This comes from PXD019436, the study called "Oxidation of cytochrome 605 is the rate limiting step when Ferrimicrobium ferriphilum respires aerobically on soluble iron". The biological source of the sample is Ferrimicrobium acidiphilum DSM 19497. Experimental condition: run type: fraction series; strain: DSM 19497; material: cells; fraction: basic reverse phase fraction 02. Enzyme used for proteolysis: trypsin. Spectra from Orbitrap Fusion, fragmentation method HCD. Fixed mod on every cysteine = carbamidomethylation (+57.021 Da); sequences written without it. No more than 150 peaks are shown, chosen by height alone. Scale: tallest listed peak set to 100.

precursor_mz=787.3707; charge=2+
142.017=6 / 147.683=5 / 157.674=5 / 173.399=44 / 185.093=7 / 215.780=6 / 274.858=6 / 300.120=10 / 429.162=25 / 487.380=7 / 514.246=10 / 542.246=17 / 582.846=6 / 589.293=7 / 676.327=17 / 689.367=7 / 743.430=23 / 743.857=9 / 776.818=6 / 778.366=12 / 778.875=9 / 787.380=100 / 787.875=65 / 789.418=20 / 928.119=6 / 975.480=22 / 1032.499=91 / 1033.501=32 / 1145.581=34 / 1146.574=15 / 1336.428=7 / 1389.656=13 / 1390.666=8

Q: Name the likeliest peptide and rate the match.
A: SPDELGGQ[+0.9840]LSGDELR [almost certain]

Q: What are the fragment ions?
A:
m/z 1032.499: y10
m/z 1145.581: y11
m/z 1033.501: y10 isotope
m/z 429.162: b4
m/z 975.480: y9
m/z 789.418: y7
m/z 542.246: b5
m/z 676.327: y6
m/z 1389.656: y13
m/z 778.366: parent-H2O++
m/z 300.120: b3
m/z 778.875: parent-H2O++ isotope
m/z 743.857: y14++
m/z 1390.666: y13 isotope
m/z 589.293: y5
m/z 185.093: b2

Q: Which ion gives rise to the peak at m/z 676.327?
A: m/z 676.327 is identified as y6, representing the last 6 residues (SGDELR), charge 1+.

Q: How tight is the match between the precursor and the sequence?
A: m/z calculated: 787.3706. Resulting error: +0.1 ppm.

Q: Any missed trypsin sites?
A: Count: 0.